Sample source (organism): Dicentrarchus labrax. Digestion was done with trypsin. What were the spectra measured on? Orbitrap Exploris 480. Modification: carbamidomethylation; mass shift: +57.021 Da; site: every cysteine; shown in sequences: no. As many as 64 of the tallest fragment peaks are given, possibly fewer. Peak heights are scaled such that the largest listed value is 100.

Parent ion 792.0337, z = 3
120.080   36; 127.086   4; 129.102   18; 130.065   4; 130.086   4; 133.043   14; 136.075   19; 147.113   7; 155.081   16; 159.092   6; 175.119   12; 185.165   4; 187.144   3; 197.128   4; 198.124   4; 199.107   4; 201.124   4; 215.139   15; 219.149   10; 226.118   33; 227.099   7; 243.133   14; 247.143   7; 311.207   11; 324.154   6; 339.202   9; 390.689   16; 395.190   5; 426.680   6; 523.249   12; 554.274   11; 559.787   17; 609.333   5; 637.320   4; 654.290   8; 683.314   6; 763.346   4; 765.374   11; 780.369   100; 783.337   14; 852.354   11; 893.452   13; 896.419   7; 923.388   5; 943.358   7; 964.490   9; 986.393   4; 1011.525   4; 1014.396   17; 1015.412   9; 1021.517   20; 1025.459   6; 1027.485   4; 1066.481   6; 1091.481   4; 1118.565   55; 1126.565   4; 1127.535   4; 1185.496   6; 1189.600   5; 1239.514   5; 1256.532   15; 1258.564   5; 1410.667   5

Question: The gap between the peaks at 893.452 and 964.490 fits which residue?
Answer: The gap amounts to 71.038; the matching residue is alanine (A) at residue mass 71.037.

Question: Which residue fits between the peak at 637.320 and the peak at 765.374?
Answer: Gap 128.054: glutamine (Q), residue mass 128.059.

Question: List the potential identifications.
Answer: LEPPEAQMECAPGALPEMFTR
Estimated confidence: very high, 99%
Alternative assignments: -

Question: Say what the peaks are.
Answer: 120.080 F immonium; 127.086 internal PG-CO; 133.043 C(cam) immonium; 155.081 internal PG; 175.119 y1; 215.139 a2; 226.118 internal APG; 243.133 b2; 324.154 internal EPP; 339.202 internal PGAL; 390.689 y6^2; 395.190 internal PPEA; 523.249 internal PPEAQ; 554.274 y4; 559.787 y10^2; 637.320 b6; 654.290 internal PPEAQM; 683.314 y5; 763.346 y6-NH3; 765.374 b7; 780.369 y6; 893.452 y7; 896.419 b8; 964.490 y8; 1021.517 y9; 1025.459 b9; 1066.481 y19^2; 1118.565 y10; 1185.496 b10; 1189.600 y11; 1256.532 b11